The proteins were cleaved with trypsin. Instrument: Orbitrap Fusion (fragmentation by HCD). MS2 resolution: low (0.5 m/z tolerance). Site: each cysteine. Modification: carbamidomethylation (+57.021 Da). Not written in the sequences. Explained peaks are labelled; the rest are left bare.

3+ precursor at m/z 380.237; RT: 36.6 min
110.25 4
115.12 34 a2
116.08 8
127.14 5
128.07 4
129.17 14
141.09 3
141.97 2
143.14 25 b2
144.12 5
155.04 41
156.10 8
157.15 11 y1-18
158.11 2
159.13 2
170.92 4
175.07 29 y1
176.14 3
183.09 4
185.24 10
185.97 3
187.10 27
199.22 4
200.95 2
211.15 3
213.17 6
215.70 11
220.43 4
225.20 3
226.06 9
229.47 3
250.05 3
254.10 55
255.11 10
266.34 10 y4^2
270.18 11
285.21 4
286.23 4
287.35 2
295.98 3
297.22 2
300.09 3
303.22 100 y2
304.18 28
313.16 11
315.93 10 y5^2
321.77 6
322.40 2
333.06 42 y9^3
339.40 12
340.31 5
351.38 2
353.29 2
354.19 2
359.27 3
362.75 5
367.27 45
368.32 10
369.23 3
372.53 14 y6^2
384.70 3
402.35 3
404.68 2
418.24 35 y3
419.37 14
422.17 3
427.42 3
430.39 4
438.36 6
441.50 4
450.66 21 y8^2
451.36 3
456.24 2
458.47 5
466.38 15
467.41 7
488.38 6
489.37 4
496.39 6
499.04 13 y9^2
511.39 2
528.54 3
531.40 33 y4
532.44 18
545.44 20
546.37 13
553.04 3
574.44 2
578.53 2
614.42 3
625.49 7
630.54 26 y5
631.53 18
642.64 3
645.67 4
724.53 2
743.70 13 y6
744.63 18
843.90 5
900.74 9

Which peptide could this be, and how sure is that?
#1 AAPGVLVIDKR, 99%

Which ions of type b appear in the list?
b2.

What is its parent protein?
Aspartate-semialdehyde dehydrogenase (asd, A0AAX3W9M7), residues 265 to 275 (shared; other genes: 1).

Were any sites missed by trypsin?
Number missed: 1, directly after K10.